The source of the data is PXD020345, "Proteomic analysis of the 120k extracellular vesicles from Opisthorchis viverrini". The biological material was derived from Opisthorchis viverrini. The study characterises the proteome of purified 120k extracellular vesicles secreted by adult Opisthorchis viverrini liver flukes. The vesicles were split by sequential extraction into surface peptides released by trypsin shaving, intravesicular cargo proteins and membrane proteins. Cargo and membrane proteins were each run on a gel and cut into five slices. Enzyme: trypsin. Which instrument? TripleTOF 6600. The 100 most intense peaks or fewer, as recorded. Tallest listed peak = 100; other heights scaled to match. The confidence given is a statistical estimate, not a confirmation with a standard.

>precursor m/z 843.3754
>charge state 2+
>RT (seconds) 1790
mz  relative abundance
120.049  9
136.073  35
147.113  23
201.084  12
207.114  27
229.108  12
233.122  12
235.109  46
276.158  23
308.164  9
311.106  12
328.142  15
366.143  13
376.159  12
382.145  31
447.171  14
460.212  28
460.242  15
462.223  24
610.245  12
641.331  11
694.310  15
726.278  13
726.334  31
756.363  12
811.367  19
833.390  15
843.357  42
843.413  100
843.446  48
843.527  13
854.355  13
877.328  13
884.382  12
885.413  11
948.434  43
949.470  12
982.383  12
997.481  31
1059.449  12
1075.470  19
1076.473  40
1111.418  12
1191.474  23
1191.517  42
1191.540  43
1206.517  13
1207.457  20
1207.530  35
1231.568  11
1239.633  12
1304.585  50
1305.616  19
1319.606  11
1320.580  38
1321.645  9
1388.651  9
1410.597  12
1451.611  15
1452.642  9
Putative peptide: AYM(+15.99)LDQDEELWEK
Estimated probability: 90%
Molecular formula: C74H108N16O27S
Calculated mass: 1684.7291 Da
Precursor mass error: +4.3 ppm
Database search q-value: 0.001
Protein: Major vault protein repeat domain-containing protein (T265_16303, A0A074ZRZ8)
Fragment matches:
ion	m/z
y10	1304.585
b2	235.109
y7	948.434
y9	1191.517
y8	1076.473
immonium Y	136.073
b3	382.145
y11++	726.334
a2	207.114
y1	147.113
y2	276.158
y6	833.390
y11	1451.611
b10-H2O	1206.517
b8	982.383
b5	610.245
b11	1410.597
internal YM(+15.99)	311.106
y8-NH3	1059.449
b9	1111.418